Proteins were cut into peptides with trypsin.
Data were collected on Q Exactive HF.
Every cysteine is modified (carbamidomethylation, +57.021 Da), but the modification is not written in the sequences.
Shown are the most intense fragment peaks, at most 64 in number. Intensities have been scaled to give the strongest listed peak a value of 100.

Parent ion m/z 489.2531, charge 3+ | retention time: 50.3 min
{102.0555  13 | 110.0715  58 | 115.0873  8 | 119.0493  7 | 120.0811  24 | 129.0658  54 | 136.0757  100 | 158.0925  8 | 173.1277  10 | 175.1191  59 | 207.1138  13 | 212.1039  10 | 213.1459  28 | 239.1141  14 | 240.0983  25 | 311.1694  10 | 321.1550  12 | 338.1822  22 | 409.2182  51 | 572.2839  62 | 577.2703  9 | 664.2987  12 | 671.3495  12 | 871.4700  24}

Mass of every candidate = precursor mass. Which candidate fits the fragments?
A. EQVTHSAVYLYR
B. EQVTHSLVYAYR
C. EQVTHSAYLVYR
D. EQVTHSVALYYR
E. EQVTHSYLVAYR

Candidate B, EQVTHSLVYAYR. Matched b and y ions: 3 for A, 6 for B, 3 for C, 3 for D and 4 for E.

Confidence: 0.99
Interpreted peaks: 175.1191 (y1), 338.1822 (y2), 409.2182 (y3), 572.2839 (y4), 671.3495 (y5), 871.4700 (y7), 158.0925 (y1-NH3), 321.1550 (y2-NH3), 240.0983 (b2-H2O), 577.2703 (b5-H2O), 664.2987 (b6-H2O), 102.0555 (a1), 239.1141 (int TH), 110.0715 (immonium H), 136.0757 (immonium Y)